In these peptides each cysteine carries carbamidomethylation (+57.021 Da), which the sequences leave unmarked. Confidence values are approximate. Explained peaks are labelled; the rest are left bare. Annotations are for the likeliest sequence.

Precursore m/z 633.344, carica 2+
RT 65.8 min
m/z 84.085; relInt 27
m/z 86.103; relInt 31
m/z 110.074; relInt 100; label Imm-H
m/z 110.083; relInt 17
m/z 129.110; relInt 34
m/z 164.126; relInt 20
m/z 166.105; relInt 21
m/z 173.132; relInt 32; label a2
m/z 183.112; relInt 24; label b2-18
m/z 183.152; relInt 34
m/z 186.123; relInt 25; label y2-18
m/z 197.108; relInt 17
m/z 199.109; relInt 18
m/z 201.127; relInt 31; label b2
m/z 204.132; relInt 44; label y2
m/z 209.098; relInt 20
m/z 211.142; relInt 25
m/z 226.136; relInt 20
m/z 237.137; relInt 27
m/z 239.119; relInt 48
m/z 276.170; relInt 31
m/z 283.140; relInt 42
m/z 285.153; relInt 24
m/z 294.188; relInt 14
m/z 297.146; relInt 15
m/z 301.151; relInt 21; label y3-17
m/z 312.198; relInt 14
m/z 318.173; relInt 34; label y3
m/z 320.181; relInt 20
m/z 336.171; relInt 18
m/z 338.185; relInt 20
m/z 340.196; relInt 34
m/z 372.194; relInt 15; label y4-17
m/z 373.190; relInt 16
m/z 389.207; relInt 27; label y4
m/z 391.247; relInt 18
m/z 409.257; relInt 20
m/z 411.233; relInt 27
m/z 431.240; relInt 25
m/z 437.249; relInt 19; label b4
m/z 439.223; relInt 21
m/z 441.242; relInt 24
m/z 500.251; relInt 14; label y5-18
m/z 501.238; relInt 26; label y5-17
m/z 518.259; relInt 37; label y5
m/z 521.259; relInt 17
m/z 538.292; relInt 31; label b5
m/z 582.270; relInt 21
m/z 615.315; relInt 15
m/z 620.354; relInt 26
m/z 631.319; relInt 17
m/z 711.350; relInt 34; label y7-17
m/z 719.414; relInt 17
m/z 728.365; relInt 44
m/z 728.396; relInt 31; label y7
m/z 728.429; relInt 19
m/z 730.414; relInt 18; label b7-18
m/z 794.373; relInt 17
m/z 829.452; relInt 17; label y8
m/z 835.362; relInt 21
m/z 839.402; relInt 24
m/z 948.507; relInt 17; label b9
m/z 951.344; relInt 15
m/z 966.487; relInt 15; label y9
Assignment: VTVHTPIEANGK (99%)
PTMs: none
Elemental formula: C55H92N16O18
Bonds covered: 8 of 11
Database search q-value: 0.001
Protein: Urease subunit alpha (ureA, P14916)
Location: 94-105
Precursor neutral mass: 1264.673 Da
Specificity: one end was not made by the enzyme

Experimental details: Sample details: organism: Helicobacter pylori. The sample was digested using trypsin.